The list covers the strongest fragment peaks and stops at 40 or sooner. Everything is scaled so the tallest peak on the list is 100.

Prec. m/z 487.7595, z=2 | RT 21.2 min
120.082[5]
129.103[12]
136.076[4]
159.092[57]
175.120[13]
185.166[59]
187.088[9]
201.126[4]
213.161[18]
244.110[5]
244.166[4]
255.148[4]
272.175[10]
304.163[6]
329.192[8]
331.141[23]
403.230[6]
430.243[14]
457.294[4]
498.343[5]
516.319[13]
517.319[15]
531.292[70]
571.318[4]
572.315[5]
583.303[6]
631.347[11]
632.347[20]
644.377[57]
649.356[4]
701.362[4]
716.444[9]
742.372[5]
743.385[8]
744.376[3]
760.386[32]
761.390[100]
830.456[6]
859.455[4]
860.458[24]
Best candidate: SGWITTGPR
ID confidence: 0.99
Not ruled out: -
Modifications: none | Molecular formula: C43H67N13O13 | Calculated mass: 973.4981 Da | Mass error: +6.5 ppm | Share of listed intensity explained: 39% | Bond coverage: 7 of 8 | Organism: Nitratidesulfovibrio vulgaris | Neutral mass: 973.504 Da
Identified fragments: 159.09 is immonium W, 175.12 is y1, 255.15 is y2-NH3, 272.18 is y2, 329.19 is y3, 331.14 is b3, 430.24 is y4, 531.29 is y5, 644.38 is y6, 830.46 is y7

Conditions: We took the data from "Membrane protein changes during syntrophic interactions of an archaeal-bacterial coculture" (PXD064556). The study's record names Nitratidesulfovibrio vulgaris str. Hildenborough and Methanococcus maripaludis S2. Sample conditions: material: whole cells; medium: CCMA medium, anaerobic, 37 °C; time: stationary phase. Digestion was done with trypsin. Instrument and fragmentation method: Orbitrap Exploris 480, HCD.